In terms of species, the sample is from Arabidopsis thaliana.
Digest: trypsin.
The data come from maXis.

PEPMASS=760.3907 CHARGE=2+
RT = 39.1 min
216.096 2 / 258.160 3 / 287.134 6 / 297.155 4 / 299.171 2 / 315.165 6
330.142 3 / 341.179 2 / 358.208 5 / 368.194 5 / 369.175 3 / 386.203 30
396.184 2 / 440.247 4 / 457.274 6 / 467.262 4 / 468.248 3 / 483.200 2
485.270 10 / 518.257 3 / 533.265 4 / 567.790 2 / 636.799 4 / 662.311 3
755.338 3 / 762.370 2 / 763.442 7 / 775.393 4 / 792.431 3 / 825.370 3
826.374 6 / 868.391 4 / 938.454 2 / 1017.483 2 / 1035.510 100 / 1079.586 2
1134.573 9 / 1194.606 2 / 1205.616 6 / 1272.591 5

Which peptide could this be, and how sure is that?
VSQAVPYLESAAER
Certainty: almost certain
Competing matches: none

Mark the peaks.
- y9, 1035.510
- b4, 386.203
- b5, 485.270
- y10, 1134.573
- y2-NH3, 287.134
- y11, 1205.616
- b3, 315.165
- a5, 457.274
- b4-H2O, 368.194
- a4, 358.208
- y7, 775.393
- y5, 533.265
- b5-H2O, 467.262
- b3-H2O, 297.155
- b5-NH3, 468.248
- y9++, 518.257
- b4-NH3, 369.175
- y6, 662.311
- internal QAV, 299.171
- internal SQ, 216.096
- y8, 938.454
- y10++, 567.790

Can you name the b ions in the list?
b3, b4 and b5.

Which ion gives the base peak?
m/z 1035.510 is labelled y9, which refers to the last 9 residues (PYLESAAER), charge 1+.

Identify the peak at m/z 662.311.
The m/z 662.311 peak is y6, meaning the last 6 residues (ESAAER), charge 1+.

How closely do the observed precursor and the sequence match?
With a calculated m/z of 760.3912, the error comes to -0.6 ppm.